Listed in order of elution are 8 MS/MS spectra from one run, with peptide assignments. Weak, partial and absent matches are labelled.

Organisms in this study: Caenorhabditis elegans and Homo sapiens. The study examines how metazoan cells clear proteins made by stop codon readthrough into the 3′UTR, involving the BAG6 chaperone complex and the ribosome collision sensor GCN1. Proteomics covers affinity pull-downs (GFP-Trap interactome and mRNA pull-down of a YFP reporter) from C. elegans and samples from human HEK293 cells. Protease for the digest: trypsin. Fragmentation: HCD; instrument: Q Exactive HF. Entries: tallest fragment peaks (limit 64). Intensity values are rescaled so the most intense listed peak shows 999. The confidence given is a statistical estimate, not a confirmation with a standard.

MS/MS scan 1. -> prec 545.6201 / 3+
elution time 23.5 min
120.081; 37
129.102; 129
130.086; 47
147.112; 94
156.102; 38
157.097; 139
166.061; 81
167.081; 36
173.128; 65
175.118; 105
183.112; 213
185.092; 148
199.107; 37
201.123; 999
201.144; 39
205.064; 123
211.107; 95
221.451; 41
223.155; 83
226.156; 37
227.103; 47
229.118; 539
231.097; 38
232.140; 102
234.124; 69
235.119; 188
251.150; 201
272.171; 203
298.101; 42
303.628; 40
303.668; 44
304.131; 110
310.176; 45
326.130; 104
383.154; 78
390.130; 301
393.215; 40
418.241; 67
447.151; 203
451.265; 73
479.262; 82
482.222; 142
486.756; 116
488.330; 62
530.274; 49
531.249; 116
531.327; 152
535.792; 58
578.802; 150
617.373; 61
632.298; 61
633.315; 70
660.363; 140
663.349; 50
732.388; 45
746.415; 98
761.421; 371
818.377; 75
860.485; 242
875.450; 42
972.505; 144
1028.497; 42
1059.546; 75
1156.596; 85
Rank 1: DLLHPSPEEEK[+57.0215]RK (more likely than not, 75%)
Precursor neutral mass: 1633.838 Da
Fragment assignments: y1 = 147.112, y3 = 488.330, y4 = 617.373, y5 = 746.415, y6 = 875.450, y7 = 972.505, y7++ = 486.756, y8 = 1059.546, y8++ = 530.274, y9 = 1156.596, y9++ = 578.802, b2 = 229.118, b4 = 479.262, b6 = 663.349, y1-H2O = 129.102, y1-NH3 = 130.086, b2-H2O = 211.107, a2 = 201.123, a4 = 451.265

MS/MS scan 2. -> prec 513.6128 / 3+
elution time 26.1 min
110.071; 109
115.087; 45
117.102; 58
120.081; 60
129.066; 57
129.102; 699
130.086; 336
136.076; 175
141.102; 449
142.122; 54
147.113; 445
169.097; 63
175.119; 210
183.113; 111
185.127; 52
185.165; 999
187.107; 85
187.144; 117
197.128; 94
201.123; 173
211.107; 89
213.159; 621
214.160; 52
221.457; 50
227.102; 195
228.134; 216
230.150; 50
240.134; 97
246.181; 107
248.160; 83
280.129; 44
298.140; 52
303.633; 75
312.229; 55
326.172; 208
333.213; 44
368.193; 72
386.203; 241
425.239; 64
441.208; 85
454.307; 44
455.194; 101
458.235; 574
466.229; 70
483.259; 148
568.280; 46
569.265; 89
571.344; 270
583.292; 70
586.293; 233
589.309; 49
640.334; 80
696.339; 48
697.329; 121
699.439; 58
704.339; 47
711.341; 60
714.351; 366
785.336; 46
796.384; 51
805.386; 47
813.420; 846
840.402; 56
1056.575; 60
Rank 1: K[+57.0215]EAPPMEKPEVVK (more likely than not, 70%)
Precursor neutral mass: 1537.817 Da
Fragment assignments: y1 = 147.113, y2 = 246.181, y5 = 571.344, y6 = 699.439, y9 = 1056.575, b3 = 386.203, b4 = 483.259, y1-H2O = 129.102, y1-NH3 = 130.086, b2-NH3 = 298.140, b3-H2O = 368.193, b4-NH3 = 466.229

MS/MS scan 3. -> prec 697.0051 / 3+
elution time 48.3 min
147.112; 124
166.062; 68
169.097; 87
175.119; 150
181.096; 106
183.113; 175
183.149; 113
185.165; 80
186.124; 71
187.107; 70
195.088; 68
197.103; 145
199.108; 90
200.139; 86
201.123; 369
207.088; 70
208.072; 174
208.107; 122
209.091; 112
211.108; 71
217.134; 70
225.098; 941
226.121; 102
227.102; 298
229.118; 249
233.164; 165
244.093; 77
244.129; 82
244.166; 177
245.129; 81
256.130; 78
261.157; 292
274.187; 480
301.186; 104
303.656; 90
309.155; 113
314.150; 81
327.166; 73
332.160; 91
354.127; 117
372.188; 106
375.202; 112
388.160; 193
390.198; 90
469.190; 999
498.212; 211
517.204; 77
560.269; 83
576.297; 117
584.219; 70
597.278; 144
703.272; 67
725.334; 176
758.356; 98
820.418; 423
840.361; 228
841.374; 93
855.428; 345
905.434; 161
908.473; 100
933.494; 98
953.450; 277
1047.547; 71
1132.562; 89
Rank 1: SHYEEGPGK[+57.0215]NLPFSVENK (more likely than not, 70%)
Precursor neutral mass: 2087.993 Da
Fragment assignments: y1 = 147.112, y2 = 261.157, y3 = 390.198, y5 = 576.297, y7 = 820.418, y8 = 933.494, y9 = 1047.547, b2 = 225.098, b3 = 388.160, b4 = 517.204, b6 = 703.272, y2-NH3 = 244.129, y3-H2O = 372.188, b2-H2O = 207.088, a2 = 197.103, int PFS-H2O = 314.150, int PFS = 332.160, int PFSVE = 560.269

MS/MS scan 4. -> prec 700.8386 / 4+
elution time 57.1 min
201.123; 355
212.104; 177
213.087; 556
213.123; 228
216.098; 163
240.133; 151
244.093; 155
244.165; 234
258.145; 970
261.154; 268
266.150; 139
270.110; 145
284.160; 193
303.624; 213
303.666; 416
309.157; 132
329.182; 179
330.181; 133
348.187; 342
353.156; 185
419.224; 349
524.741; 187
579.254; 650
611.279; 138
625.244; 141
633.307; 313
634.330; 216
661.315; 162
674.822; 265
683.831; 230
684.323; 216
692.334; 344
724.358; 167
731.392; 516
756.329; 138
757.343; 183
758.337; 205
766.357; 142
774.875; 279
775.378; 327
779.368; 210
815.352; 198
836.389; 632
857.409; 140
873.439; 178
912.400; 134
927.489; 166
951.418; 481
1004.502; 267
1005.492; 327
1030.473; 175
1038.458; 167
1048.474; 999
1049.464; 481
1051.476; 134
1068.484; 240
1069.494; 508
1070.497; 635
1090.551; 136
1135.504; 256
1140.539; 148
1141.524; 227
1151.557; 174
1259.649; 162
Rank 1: TNHIGH[+57.0215]TGYLNTVTVSPDGSLC[+57.0215]ASGGK (more likely than not, 65%)
Precursor neutral mass: 2799.325 Da
Fragment assignments: y3 = 261.154, y4 = 348.187, y5 = 419.224, y6 = 579.254, y7 = 692.334, y8 = 779.368, y9 = 836.389, y10 = 951.418, y11 = 1048.474, y11++ = 524.741, y12 = 1135.504, b2 = 216.098, b3 = 353.156, b9 = 1038.458, b10 = 1151.557, b11++ = 633.307, b12++ = 683.831, y4-H2O = 330.181, y11-H2O = 1030.473, b8-H2O = 857.409, b12-H2O++ = 674.822, b13-H2O++ = 724.358, b14-H2O++ = 774.875, b14-NH3++ = 775.378, int TV = 201.123, int PD = 213.087, int GSL-H2O = 240.133, int GSL = 258.145, int VSP-H2O = 266.150, int PDG = 270.110, int VSP = 284.160, int LNT = 329.182

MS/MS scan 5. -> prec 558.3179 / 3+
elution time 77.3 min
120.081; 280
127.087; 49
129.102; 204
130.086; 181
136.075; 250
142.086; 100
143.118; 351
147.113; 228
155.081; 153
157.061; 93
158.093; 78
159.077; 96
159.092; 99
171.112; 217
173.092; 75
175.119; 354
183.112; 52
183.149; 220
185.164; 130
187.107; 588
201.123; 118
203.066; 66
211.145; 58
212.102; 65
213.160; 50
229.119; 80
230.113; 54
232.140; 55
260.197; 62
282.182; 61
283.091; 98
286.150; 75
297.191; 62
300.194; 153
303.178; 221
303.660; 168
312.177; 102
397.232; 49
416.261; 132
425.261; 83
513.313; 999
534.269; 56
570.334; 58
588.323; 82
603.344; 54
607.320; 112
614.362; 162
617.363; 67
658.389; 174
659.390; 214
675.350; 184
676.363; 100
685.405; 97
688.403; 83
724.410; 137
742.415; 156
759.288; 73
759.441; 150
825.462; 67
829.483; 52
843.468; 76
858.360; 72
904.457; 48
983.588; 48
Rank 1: AVLK[+58.0055]FAAATGATPIAGR (more likely than not, 70%)
Precursor neutral mass: 1671.932 Da
Fragment assignments: y1 = 175.119, y2 = 232.140, y3 = 303.178, y4 = 416.261, y5 = 513.313, y6 = 614.362, y7 = 685.405, y8 = 742.415, y9 = 843.468, b2 = 171.112, b5 = 617.363, b6 = 688.403, b7 = 759.441, y1-NH3 = 158.093, y3-NH3 = 286.150, y8-H2O = 724.410, y9-H2O = 825.462, a2 = 143.118, int AT-H2O = 155.081, int TG = 159.077, int AT = 173.092, int PI-CO = 183.149, int VL-CO = 185.164, int PI = 211.145, int ATG-H2O = 212.102, int VL = 213.160, int ATG = 230.113, int PIA = 282.182, int LK[+58.0055] = 300.194, F immonium = 120.081

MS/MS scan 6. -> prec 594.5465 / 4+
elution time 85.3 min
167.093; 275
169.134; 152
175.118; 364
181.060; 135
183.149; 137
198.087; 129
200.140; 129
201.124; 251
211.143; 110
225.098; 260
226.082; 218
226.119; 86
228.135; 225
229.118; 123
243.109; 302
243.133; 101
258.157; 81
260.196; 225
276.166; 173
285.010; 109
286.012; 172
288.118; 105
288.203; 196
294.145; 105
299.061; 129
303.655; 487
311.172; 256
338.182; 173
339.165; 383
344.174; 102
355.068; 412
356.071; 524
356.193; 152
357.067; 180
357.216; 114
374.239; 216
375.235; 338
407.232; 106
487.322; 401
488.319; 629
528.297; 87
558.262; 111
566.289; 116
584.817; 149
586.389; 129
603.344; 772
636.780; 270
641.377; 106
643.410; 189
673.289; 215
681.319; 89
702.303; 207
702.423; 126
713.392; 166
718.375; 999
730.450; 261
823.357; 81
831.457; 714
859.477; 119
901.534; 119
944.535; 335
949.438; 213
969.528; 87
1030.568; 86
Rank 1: TREGNDLYH[+57.0215]EMIESGVINLK (more likely than not, 65%) / TREGNDLYHE[+57.0215]MIESGVINLK (less likely, 10%)
Precursor neutral mass: 2374.157 Da
Fragment assignments for the first candidate: y2 = 260.196, y3 = 374.239, y4 = 487.322, y5 = 586.389, y6 = 643.410, y7 = 730.450, y8 = 859.477, b2 = 258.157, b5 = 558.262, b6 = 673.289, b8 = 949.438, b10++ = 636.780, b11++ = 702.303, b13++ = 823.357, y3-NH3 = 357.216

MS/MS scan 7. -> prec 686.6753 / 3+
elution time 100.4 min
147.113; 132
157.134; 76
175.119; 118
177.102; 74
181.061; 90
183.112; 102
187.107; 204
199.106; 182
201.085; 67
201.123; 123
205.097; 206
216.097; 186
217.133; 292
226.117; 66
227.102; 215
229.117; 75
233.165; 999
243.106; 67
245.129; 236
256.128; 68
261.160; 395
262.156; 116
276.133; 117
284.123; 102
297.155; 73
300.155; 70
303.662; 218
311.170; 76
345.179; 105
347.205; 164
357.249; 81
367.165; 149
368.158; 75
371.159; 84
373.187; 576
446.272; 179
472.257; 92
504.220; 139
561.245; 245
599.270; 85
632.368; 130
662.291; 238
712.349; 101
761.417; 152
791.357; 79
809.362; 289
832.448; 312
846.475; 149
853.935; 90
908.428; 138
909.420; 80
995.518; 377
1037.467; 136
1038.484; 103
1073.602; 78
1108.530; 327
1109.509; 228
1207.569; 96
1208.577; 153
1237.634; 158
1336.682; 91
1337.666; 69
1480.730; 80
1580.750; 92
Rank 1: FGFPEGSVELYAEK[+58.0055]VATR (more likely than not, 75%)
Precursor neutral mass: 2057.004 Da
Fragment assignments: y1 = 175.119, y3 = 347.205, y4 = 446.272, y5 = 632.368, y6 = 761.417, y7 = 832.448, y8 = 995.518, y10 = 1237.634, y15++ = 853.935, b2 = 205.097, b11-H2O = 1208.577, a2 = 177.102, int PEG = 284.123, int PEGS = 371.159, int PEGSVE = 599.270

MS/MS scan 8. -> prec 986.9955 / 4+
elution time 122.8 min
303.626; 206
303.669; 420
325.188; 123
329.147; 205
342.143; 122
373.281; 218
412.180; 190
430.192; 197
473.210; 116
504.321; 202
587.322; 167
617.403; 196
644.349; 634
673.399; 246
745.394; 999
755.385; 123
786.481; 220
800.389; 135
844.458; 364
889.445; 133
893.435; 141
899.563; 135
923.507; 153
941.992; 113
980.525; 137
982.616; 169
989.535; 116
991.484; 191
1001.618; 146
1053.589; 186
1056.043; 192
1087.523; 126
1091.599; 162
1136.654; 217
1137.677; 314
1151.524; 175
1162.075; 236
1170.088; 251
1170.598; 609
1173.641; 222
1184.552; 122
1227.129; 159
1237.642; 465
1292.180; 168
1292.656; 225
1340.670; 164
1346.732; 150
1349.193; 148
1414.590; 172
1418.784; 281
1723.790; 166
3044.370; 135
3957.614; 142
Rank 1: VNDTIQIDLETGKITDFIKFDTGNLC[+57.0215]M[+15.9949]VTGGANLGR isolated at M+2 (about even, 45%) / VNDTIQIDLETGKITDFIKFDTGN[+0.9840]LC[+57.0215]M[+15.9949]VTGGANLGR isolated at M+1 (less likely, 15%)
Precursor neutral mass: 3943.953 Da (M+2 peak)
Fragment assignments for the first candidate: y6 = 587.322, y7 = 644.349, y8 = 745.394, y9 = 844.458, y10 = 991.484, y11 = 1151.524, b3 = 329.147, b4 = 430.192, y11-CH4SO = 1087.523, b4-H2O = 412.180